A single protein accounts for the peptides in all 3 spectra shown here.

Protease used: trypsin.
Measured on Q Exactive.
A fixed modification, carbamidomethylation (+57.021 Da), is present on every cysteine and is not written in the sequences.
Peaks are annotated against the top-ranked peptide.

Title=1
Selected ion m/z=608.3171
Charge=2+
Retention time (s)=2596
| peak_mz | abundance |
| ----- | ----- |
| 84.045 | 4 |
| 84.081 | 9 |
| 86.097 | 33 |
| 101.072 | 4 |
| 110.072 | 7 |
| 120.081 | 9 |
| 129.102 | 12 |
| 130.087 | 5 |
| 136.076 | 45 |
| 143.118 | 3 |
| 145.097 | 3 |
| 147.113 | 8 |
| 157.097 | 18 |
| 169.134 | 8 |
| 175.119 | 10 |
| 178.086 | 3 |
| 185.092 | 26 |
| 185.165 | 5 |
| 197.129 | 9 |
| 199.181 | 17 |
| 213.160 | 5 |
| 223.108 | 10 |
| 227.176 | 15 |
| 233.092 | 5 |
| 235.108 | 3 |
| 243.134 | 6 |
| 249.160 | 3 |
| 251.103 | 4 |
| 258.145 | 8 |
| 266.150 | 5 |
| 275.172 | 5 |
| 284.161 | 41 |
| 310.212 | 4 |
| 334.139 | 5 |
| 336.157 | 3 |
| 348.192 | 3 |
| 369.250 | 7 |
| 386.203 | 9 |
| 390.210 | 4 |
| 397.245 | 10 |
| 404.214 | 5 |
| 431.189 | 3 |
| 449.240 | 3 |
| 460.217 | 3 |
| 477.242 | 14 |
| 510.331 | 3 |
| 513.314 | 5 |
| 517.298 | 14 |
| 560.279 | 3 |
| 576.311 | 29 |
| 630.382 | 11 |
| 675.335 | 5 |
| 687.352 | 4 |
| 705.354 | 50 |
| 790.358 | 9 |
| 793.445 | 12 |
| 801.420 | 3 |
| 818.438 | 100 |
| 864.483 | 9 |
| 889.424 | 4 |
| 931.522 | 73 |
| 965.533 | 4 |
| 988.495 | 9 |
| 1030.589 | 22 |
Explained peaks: [(84.045, "imm E-H2O"), (84.081, "imm K-NH3"), (86.097, "imm L/I"), (101.072, "imm Q"), (129.102, "y1-H2O"), (130.087, "y1-NH3"), (136.076, "imm Y"), (147.113, "y1"), (223.108, "a2"), (233.092, "b2-H2O"), (251.103, "b2"), (258.145, "y2-NH3"), (275.172, "y2"), (334.139, "b3-H2O"), (336.157, "TAY internal"), (348.192, "AYI internal"), (386.203, "y3-H2O"), (404.214, "y3"), (449.240, "TAYI internal"), (517.298, "y4"), (630.382, "y5"), (793.445, "y6"), (864.483, "y7"), (965.533, "y8")]
Best match: YSTAYILEQK
Probability correct: 99%

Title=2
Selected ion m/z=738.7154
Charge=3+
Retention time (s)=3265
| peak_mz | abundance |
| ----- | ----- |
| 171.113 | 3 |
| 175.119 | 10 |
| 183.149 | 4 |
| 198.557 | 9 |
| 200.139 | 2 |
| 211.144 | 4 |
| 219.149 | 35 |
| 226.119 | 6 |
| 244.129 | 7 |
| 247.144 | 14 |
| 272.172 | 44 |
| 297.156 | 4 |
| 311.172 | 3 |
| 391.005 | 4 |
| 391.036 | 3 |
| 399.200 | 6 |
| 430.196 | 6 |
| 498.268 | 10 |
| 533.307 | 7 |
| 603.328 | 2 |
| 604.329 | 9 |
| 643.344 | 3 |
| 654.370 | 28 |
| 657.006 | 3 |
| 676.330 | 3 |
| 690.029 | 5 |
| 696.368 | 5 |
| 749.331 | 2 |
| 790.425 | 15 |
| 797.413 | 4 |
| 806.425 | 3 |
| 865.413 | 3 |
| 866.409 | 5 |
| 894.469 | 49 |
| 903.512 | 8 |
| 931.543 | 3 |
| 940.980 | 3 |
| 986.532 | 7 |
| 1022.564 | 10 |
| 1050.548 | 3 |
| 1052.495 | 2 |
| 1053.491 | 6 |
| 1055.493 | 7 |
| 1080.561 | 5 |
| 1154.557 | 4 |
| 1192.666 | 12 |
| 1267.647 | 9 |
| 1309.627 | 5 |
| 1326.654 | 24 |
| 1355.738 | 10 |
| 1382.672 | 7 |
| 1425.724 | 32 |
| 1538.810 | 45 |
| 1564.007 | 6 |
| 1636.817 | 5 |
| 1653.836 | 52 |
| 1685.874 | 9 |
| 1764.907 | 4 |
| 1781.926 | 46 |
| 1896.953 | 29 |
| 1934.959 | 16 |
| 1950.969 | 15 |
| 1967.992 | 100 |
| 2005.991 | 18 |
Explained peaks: [(171.113, "VA internal"), (175.119, "y1"), (219.149, "a2"), (244.129, "DK internal"), (247.144, "b2"), (272.172, "y2"), (430.196, "ADKD internal"), (498.268, "y4"), (654.370, "y5"), (676.330, "b6"), (866.409, "y7-NH3"), (1052.495, "y8-NH3"), (1309.627, "y11-NH3"), (1326.654, "y11"), (1425.724, "y12"), (1538.810, "y13"), (1636.817, "y14-NH3"), (1653.836, "y14"), (1764.907, "y15-NH3"), (1781.926, "y15"), (1896.953, "y16"), (1950.969, "y17-NH3"), (1967.992, "y17")]
Best match: FVADKDLVGSIWNDRPEPR
Probability correct: 99%

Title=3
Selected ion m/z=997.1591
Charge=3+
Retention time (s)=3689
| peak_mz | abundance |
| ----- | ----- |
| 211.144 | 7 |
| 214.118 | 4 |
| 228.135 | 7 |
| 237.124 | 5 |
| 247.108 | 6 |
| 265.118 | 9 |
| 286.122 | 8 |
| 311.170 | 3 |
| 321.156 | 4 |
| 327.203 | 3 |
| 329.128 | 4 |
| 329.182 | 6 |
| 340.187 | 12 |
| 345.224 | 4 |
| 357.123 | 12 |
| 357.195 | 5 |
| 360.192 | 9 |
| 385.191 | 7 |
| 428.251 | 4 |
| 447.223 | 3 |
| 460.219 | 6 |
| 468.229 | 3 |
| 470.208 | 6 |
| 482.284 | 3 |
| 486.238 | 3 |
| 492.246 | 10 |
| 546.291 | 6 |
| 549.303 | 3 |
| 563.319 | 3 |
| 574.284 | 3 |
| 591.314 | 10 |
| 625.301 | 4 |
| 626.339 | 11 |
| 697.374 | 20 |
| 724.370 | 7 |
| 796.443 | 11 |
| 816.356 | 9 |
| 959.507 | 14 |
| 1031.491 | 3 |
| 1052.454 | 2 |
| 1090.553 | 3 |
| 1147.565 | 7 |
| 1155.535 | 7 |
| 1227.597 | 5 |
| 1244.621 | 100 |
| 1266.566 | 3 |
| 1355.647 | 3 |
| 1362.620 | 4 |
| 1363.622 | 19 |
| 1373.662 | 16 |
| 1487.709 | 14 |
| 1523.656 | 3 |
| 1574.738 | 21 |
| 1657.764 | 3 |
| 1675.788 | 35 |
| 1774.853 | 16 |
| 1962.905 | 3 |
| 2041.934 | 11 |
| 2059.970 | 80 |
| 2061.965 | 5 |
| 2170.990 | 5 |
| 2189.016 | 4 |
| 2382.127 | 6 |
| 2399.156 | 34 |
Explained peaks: [(211.144, "PL internal"), (214.118, "NV internal"), (228.135, "IN internal"), (237.124, "a2"), (247.108, "b2-H2O"), (265.118, "b2"), (286.122, "PGM internal"), (311.170, "NVP internal"), (327.203, "INV internal"), (329.182, "TIN internal"), (340.187, "y7-H2O 2+"), (345.224, "y3"), (360.192, "b3-H2O"), (385.191, "PGMV internal"), (428.251, "TINV internal"), (482.284, "y4"), (486.238, "PGMVT internal"), (492.246, "b4"), (563.319, "a5"), (574.284, "y11 2+"), (591.314, "b5"), (625.301, "PLEPGM internal"), (626.339, "y6"), (697.374, "y7"), (796.443, "y8"), (959.507, "y9"), (1090.553, "y10"), (1147.565, "y11"), (1227.597, "y12-NH3"), (1244.621, "y12"), (1355.647, "y13-H2O"), (1373.662, "y13"), (1487.709, "y14"), (1574.738, "y15"), (1657.764, "y16-H2O"), (1675.788, "y16"), (1774.853, "y17"), (1962.905, "y19"), (2059.970, "y20"), (2170.990, "y21-H2O"), (2189.016, "y21"), (2382.127, "y23-NH3"), (2399.156, "y23")]
Best match: YTINVPLEPGMVTSNEPGMYVAGSHGIR
Probability correct: 99%

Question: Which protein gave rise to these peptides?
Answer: Aminopeptidase P family protein (FUT82_13130, A0A0B7GR24, Treponema phagedenis).

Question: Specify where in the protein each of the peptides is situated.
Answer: FVADKDLVGSIWNDRPEPR (134-152), YSTAYILEQK (153-162), YTINVPLEPGMVTSNEPGMYVAGSHGIR (482-509).

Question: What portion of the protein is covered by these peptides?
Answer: They cover 10% of the protein, 57 of its 586 residues.